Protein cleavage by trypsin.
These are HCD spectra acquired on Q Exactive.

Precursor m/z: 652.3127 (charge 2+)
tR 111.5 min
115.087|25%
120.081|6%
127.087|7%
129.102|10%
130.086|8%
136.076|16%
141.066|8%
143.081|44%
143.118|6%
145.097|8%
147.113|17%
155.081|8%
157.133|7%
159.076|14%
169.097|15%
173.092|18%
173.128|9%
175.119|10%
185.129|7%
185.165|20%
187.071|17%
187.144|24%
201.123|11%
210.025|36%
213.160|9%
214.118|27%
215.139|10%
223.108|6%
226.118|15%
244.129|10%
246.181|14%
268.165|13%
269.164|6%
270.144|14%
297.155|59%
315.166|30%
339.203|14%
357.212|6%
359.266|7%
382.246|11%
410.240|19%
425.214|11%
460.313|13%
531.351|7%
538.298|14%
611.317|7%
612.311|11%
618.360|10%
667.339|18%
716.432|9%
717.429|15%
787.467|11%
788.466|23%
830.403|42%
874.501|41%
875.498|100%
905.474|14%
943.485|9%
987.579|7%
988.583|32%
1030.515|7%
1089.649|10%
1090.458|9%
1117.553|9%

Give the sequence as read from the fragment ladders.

Neutral mass 1302.611 Da (precursor m/z 652.3127, 2+).

y series, C-terminal residue first, counted from water plus a proton (19.018):
y1 175.119: +156.101 = R
y3 425.214: +250.095 = a gap that may be S + Y (this step gives no order)
y4 538.298: +113.084 = L/I
y5 667.339: +129.041 = E
y6 830.403: +163.064 = Y
y7 943.485: +113.082 = L/I
y8 1030.515: +87.030 = S
y9 1117.553: +87.038 = S
Whole peptide (MH+) minus the last y ion: 186.07 = a gap that may be W, or A + D, or E + G (this step gives no order)

Reading, N- to C-terminus: [186.07 Da]SSLYEL[250.095 Da]R (unresolved stretches are given as masses). I and L are not distinguished.

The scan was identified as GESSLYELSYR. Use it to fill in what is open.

Gap 186.07 -> GE (186.064)
Gap 250.095 -> SY (250.095)
The peptide's calculated mass is 1302.609 Da.

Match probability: 99%
Matched peaks:
  136.076 Y immonium
  159.076 a2
  175.119 y1
  187.071 b2
  425.214 y3
  538.298 y4
  667.339 y5
  830.403 y6
  943.485 y7
  1030.515 y8
  1117.553 y9
Looks chimeric with: AAATISANAATIVK, 2+, precursor 651.37. Ions: b2 143.081, y1 147.113, b3 214.118, y2 246.181, b4 315.166, y3 359.266, y4 460.313, y5 531.351, y7 716.432, y8 787.467, y9 874.501, y10 987.579